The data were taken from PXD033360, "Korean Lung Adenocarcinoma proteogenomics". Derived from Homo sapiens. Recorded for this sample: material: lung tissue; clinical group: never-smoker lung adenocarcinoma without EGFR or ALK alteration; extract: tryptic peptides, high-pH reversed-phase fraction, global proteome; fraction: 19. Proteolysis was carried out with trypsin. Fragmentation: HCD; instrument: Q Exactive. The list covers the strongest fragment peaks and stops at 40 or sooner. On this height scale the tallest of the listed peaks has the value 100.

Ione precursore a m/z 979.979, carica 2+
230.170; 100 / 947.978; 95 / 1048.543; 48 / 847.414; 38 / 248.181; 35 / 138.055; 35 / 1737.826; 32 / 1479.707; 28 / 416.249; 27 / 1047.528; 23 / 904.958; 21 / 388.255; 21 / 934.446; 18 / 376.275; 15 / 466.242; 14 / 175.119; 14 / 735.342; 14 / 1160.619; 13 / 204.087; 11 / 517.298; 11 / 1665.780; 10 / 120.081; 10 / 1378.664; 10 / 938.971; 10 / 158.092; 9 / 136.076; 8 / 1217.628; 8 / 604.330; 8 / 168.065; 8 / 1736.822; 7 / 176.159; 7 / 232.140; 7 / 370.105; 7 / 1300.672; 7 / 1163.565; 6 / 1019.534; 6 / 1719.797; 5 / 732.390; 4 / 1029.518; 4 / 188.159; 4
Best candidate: (+229.16)-WTSQDSLLGM(+15.99)EFSGR (near certain)
Chemical formula: C82[13C]4H132N21[15N]O28S
Backbone bonds with an ion: 12 of 14
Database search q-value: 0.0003
Protein match: Fatty acid synthase (FASN, P49327)
Measured neutral mass: 1957.943 Da
Peak annotations: 175.119 y1 | 232.140 y2 | 466.242 y4 | 416.249 b1 | 517.298 b2 | 604.330 b3 | 732.390 b4 | 847.414 b5 | 934.446 b6 | 1047.528 b7 | 1160.619 b8 | 1217.628 b9 | 158.092 y1-NH3 | 735.342 y7-CH4SO | 1048.543 y10-CH4SO | 1163.565 y11-CH4SO | 1378.664 y13-CH4SO | 1479.707 y14-CH4SO | 1029.518 b7-H2O | 1300.672 b10-CH4SO | 388.255 a1 | 1019.534 a7 | 947.978 parent-CH4SO²⁺ | 120.081 immonium F | 230.170 cleaved tag